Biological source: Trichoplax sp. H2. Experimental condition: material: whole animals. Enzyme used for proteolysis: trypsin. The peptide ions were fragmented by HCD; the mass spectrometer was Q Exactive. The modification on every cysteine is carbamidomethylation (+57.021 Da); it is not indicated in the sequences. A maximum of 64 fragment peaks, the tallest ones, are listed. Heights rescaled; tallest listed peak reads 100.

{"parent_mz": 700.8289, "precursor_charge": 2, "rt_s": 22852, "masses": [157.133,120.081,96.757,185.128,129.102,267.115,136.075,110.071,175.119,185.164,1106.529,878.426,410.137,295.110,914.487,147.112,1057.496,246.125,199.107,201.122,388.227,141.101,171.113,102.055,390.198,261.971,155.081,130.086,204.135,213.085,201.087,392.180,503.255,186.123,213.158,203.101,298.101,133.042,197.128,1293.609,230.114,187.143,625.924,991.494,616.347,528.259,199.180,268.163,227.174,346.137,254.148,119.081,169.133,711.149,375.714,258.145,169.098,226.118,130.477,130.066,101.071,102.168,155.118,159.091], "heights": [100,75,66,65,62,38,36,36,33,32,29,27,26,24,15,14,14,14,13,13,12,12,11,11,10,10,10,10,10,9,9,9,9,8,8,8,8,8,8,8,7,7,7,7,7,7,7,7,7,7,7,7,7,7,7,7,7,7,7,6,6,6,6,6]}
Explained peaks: 175.119: y1 +R, 388.227: y3 +NV, 503.255: y4 +D, 616.347: y5 +L, 878.426: y7 +DF, 1106.529: y9 +DL, 295.110: b2 +M[+15.9949]F, 410.137: b3 +D, 346.137: b3-CH4SO, 267.115: a2, 120.081: Imm-F
Best hit: M[+15.9949]FDLDFLDNVR (99%)
Chemical formula: C62H93N15O20S; Calculated mass: 1399.6442 Da; Matched intensity: 26%; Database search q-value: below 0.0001; Residues the ladder does not order: M1-F2, D5-F6, N9-V10